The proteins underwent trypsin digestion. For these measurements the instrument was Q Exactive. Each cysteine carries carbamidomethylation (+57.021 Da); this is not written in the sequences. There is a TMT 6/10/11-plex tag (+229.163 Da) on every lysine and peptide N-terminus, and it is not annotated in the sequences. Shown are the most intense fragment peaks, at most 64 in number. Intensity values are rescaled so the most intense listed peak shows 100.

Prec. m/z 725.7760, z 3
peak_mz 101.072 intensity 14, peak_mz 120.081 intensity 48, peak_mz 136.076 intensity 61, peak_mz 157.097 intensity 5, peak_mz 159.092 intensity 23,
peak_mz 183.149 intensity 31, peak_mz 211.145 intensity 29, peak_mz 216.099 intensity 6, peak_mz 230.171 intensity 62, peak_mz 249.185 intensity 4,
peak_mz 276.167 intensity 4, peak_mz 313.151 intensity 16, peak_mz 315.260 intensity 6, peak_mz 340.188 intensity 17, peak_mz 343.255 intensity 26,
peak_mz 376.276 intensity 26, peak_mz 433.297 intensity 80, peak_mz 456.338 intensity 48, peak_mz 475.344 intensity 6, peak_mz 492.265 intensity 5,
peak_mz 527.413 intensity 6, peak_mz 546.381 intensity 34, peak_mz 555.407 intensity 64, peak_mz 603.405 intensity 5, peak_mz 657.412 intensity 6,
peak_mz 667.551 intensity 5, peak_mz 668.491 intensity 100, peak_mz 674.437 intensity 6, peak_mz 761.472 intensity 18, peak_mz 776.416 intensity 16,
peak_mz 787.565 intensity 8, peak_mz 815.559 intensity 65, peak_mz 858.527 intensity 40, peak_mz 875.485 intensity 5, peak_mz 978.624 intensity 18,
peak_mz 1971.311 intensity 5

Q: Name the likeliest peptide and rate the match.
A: ILVLFYPLEPSQIGK (almost certain, 99%)

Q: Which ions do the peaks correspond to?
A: 101.072 immonium Q, 120.081 immonium F, 136.076 immonium Y, 183.149 int(PL-CO), 211.145 int(PL), 216.099 int(SQ), 230.171 tag ion, 313.151 int(PSQ), 315.260 a1, 340.188 int(PLE), 343.255 b1, 376.276 y1, 433.297 y2, 456.338 b2, 527.413 a3, 546.381 y3, 555.407 b3, 657.412 y4-NH3, 668.491 b4, 674.437 y4, 761.472 y5, 787.565 a5, 815.559 b5, 858.527 y6, 978.624 b6